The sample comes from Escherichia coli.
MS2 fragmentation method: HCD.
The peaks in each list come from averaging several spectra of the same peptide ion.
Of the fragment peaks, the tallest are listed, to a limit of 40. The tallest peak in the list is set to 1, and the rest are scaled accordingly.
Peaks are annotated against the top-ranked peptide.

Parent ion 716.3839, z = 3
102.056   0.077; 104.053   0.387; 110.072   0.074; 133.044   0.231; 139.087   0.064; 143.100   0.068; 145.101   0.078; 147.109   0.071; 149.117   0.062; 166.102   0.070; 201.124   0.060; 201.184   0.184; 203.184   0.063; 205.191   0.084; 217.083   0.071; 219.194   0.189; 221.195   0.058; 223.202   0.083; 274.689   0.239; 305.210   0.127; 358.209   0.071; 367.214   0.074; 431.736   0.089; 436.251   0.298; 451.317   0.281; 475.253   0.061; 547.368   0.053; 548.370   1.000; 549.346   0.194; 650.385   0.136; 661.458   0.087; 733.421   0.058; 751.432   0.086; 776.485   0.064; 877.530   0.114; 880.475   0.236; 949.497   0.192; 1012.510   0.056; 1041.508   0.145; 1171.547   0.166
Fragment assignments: 451.317 y1, 548.370 y2, 274.689 y2^2, 661.458 y3, 776.485 y4, 877.530 y5, 436.251 b1, 650.385 b3, 751.432 b4, 880.475 b5, 1171.547 b7, 733.421 b4-18, 201.124 internal-VT, 217.083 internal-TD, 102.056 immonium E, 104.053 immonium M, 133.044 immonium C(cam), 305.210 tag ion
Potential peptides:
1. [iTRAQ8plex]-MITTEC[Carbamidomethyl]MVTDLPK[iTRAQ8plex]	99%
Formula: C78[13C]14H159N21[15N]2O28S3 | Monoisotopic mass: 2146.1297 Da | Bonds covered: 10 of 12 | From protein: Chaperonin GroEL (groEL, P0A6F5) | Location: 514-526 | Protein's organism: Escherichia coli | Order taken from the database: I2-T3, C6-M7